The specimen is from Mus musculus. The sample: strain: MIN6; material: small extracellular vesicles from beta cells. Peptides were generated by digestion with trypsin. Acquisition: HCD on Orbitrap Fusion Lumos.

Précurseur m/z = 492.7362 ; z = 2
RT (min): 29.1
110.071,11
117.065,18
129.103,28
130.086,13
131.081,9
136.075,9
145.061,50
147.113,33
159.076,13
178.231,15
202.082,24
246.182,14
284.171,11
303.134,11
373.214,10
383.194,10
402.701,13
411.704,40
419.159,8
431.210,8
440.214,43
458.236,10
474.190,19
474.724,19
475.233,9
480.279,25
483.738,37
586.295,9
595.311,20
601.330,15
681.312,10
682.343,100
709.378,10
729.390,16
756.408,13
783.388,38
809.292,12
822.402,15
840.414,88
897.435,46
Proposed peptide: SGGTSDSFVK
Posterior probability: 99%
Calculated mass: 983.4560 Da | Share of listed intensity explained: 71% | Cleavages seen: 8 of 9 | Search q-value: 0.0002 | Residues whose order the peaks leave open: S7-F8
Marked peaks: 117.07 is a2, 129.10 is y1-H2O, 130.09 is y1-NH3, 131.08 is int GT-CO, 145.06 is b2, 147.11 is y1, 159.08 is int GT, 202.08 is b3, 246.18 is y2, 303.13 is b4, 383.19 is y7-H2O++, 411.70 is y8-H2O++, 440.21 is y9-H2O++, 480.28 is y4, 595.31 is y5, 682.34 is y6, 783.39 is y7, 822.40 is y8-H2O, 840.41 is y8, 897.44 is y9